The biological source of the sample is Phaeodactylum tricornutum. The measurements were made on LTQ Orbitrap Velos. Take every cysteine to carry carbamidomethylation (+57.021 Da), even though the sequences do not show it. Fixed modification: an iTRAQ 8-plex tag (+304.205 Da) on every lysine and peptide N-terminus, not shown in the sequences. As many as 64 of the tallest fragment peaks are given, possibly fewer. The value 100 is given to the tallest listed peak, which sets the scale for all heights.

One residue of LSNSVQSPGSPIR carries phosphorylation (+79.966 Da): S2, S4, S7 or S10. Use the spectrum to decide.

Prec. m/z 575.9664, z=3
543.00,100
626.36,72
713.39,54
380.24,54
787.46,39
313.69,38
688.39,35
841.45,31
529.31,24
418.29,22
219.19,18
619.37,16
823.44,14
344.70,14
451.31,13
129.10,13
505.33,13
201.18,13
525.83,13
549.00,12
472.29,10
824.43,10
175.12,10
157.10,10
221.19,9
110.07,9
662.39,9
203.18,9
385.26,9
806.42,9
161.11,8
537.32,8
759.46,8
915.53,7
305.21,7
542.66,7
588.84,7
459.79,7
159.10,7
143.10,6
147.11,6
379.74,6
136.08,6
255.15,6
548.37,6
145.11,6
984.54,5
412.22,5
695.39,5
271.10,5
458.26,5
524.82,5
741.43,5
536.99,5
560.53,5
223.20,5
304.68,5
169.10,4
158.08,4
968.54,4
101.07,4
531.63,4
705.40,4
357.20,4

The peptide is LSNS[Phospho]VQSPGSPIR, with the modification on S4. What is seen for b2 at 505.33 and b3 at 619.37 fits S4 and does not fit S2. When tested against y7^2+ at 357.20, y7 at 713.39 and y8 at 841.45, the placement at S4 holds and the placement at S7 does not. Ion(s) y6^2+ at 313.69, y6 at 626.36 and y7 at 713.39: match for S4, no match for S10.

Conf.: 0.99
Fragment annotation:
m/z 101.07: immonium Q
m/z 175.12: y1
m/z 304.68: y6-H2O^2+
m/z 313.69: y6^2+
m/z 357.20: y7^2+
m/z 385.26: y3
m/z 412.22: y8-H2O^2+
m/z 418.29: b1
m/z 472.29: y4
m/z 505.33: b2
m/z 529.31: y5
m/z 619.37: b3
m/z 626.36: y6
m/z 688.39: b4-H3PO4
m/z 695.39: y7-H2O
m/z 713.39: y7
m/z 787.46: b5-H3PO4
m/z 823.44: y8-H2O
m/z 824.43: y8-NH3
m/z 841.45: y8
m/z 915.53: b6-H3PO4